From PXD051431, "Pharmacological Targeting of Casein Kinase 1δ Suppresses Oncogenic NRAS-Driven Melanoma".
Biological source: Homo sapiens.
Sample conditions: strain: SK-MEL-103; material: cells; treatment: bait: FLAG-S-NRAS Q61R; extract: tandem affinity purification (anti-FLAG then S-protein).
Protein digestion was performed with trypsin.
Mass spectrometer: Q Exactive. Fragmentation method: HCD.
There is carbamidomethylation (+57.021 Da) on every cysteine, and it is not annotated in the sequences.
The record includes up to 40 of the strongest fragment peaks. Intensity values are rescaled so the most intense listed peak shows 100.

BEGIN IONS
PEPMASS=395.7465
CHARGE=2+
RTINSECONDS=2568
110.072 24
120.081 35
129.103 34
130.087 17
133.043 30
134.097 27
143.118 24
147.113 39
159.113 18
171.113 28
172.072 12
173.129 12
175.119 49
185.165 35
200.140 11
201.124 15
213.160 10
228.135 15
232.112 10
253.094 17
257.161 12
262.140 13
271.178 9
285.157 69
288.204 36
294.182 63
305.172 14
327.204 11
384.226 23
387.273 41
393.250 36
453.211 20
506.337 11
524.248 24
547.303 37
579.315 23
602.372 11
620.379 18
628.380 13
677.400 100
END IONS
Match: LGNIVFK
Estimated confidence: confident, 99%
Molecular formula: C38H63N9O9
Theoretical neutral mass: 789.4749 Da
Mass error: +4.5 ppm
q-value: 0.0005
Neutral mass: 789.478 Da
Peptide ends: one end was not made by the enzyme
Order taken from the database: none
Interpreted peaks:
mz,ion
147.113,y1 +K
294.182,y2 +F
393.250,y3 +V
506.337,y4 +I
620.379,y5 +N
677.400,y6 +G
171.113,b2 +LG
285.157,b3 +N
129.103,y1-H2O
130.087,y1-NH3
143.118,a2
257.161,a3
172.072,internal-GN
185.165,internal-IV-CO
200.140,internal-NI-CO
213.160,internal-IV
228.135,internal-NI
327.204,internal-NIV
384.226,internal-GNIV
120.081,F immonium